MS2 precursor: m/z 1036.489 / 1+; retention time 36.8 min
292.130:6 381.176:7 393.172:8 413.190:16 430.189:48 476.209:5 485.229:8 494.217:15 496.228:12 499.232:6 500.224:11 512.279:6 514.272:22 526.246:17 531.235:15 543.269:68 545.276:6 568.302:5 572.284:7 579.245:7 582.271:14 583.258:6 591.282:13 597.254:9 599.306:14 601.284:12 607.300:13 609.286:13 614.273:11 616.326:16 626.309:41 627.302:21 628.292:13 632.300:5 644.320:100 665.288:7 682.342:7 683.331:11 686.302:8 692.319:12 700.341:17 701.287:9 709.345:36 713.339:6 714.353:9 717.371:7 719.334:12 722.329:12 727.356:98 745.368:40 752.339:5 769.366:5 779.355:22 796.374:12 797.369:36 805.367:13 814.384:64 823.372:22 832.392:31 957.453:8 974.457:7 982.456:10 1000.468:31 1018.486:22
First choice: NVTDLTTSW
Confidence: 99%
Elemental formula: C45H69N11O17; Matched intensity: 57%; Cleavages seen: 7 of 8; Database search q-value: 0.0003; Source protein: [F-actin]-monooxygenase MICAL2 (MICAL2, O94851); Species: Homo sapiens; Neutral mass: 1035.482 Da
Fragment annotation:
292.130 6 y(2)
381.176 7 ?
393.172 8 y(3)
413.190 16 ?
430.189 48 b(4)
476.209 5 y(4)-H2O
485.229 8 ?
494.217 15 y(4)
496.228 12 ?
499.232 6 ?
500.224 11 ?
512.279 6 ?
514.272 22 ?
526.246 17 b(5)-NH3
531.235 15 ?
543.269 68 b(5)
545.276 6 ?
568.302 5 ?
572.284 7 ?
579.245 7 ?
582.271 14 ?
583.258 6 ?
591.282 13 ?
597.254 9 ?
599.306 14 ?
601.284 12 ?
607.300 13 y(5)
609.286 13 ?
614.273 11 ?
616.326 16 a(6)
626.309 41 b(6)-H2O
627.302 21 b(6)-NH3
628.292 13 ?
632.300 5 ?
644.320 100 b(6)
665.288 7 ?
682.342 7 ?
683.331 11 ?
686.302 8 ?
692.319 12 ?
700.341 17 ?
701.287 9 ?
709.345 36 ?
713.339 6 ?
714.353 9 ?
717.371 7 a(7)
719.334 12 ?
722.329 12 y(6)
727.356 98 b(7)-H2O
745.368 40 b(7)
752.339 5 ?
769.366 5 ?
779.355 22 ?
796.374 12 ?
797.369 36 ?
805.367 13 y(7)-H2O
814.384 64 b(8)-H2O
823.372 22 y(7)
832.392 31 b(8)
957.453 8 ?
974.457 7 ?
982.456 10 ?
1000.468 31 ?
1018.486 22 precursor-H2O

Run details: The sample was obtained from Homo sapiens. The sample: material: pleural effusion cells; clinical group: epithelioid malignant pleural mesothelioma; extract: HLA class I peptides (W6/32 immunoprecipitation). Undigested sample; no protease applied. The measurements were made on Bruker Daltonics timsTOF series.